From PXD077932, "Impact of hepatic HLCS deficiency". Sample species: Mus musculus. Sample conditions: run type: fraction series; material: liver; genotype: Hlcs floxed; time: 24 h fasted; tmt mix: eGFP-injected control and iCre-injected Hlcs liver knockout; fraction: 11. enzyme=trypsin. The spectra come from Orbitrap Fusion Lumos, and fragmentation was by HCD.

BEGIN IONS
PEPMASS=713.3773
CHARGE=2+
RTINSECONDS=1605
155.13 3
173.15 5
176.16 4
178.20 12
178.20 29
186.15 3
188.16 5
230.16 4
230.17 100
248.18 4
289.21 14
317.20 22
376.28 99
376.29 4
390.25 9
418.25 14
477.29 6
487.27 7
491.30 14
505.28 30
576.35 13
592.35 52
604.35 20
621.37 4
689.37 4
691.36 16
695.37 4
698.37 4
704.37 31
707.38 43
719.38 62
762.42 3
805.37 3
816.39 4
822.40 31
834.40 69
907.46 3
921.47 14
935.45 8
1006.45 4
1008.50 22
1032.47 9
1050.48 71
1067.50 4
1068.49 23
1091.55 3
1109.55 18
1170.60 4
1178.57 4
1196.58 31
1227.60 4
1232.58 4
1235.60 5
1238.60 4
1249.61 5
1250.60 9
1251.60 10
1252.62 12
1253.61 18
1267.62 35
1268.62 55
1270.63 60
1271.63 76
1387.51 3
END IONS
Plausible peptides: {"[TMT6plex]-STSVDDTDK[TMT6plex]": "high"}
Chemical formula: C53[13C]8H102N12[15N]2O24 | Monoisotopic mass: 1424.7400 Da | Share of listed intensity explained: 63% | Bonds covered: 8 of 8 | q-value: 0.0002 | Protein: Cordon-bleu protein-like 1 (Cobll1, Q3UMF0) | Position in protein: 364-372 | Organism: Mus musculus | Precursor neutral mass: 1424.740 Da
Assigned peaks:
  230.17 intact tag
  289.21 a1
  317.20 b1
  376.28 y1
  390.25 a2
  418.25 b2
  477.29 a3
  487.27 b3-H2O
  491.30 y2
  505.28 b3
  576.35 a4
  592.35 y3
  604.35 b4
  689.37 y4-H2O
  704.37 p-H2O^2
  707.38 y4
  719.38 b5
  805.37 y5-NH3
  816.39 b6-H2O
  822.40 y5
  834.40 b6
  907.46 a7
  921.47 y6
  935.45 b7
  1008.50 y7
  1032.47 b8-H2O
  1050.48 b8
  1091.55 y8-H2O
  1109.55 y8